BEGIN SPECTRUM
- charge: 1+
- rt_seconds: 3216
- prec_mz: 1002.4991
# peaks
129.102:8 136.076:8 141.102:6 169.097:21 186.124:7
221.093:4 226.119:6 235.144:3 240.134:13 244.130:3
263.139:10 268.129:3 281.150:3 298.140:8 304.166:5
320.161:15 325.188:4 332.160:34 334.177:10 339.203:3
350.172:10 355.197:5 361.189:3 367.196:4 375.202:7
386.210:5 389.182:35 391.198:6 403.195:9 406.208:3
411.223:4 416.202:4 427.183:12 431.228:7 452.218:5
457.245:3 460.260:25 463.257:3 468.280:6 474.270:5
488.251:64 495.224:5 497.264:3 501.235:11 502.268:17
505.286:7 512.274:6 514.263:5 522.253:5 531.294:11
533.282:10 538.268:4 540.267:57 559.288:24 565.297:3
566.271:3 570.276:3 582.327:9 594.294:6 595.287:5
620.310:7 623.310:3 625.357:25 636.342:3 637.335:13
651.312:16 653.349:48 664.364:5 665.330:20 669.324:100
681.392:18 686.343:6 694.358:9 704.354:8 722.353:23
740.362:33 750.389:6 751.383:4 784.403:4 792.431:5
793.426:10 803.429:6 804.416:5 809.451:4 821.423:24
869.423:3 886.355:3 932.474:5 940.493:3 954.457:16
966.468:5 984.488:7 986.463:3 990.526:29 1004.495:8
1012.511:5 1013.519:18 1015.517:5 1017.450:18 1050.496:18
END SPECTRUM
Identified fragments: y2 +VY 281.150; y4 +YG 501.235; y6 +PA 669.324; y7 +A 740.362; b2 +YV 263.139; b3 +A 334.177; b4 +P 431.228; b5 +A 502.268; b6 +Y 665.330; b7 +G 722.353; b8 +V 821.423; y3-18 320.161; a2 235.144; a5 474.270; a6 637.335; a7 694.358; a8 793.426; parent-18 984.488; int(APA) 240.134; int(PAY) 332.160; int(VAPA) 339.203; int(PAYG) 389.182; int(AYGV) 391.198; int(APAY) 403.195; int(PAYGV) 488.251; imm Y 136.076
Top candidate: YVAPAYGVY
Confidence in the match: very strong
Calculated mass: 1001.4858 Da
Error: +6.0 ppm
Matched intensity: 43%
Bond coverage: 7 of 8
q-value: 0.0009
Protein: Dolichyl pyrophosphate Glc1Man9GlcNAc2 alpha-1,3-glucosyltransferase (ALG8, Q9BVK2)
Taxon: Homo sapiens
Observed mass: 1001.492 Da
Order not fixed by the main ion series: Y1-V2

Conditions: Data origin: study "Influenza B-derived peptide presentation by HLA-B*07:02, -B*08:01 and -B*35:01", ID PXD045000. The origin of the sample is Homo sapiens. Conditions of this sample: strain: C1R.B*35:01; material: B-lymphoblastoid cells; genotype: transfected with HLA-B*35:01; treatment: uninfected; extract: HLA class I peptides immunopurified with W6/32 antibody; fraction: pool 7. Take into account that no protease digestion was applied to these peptides. MS/MS acquired on Q Exactive.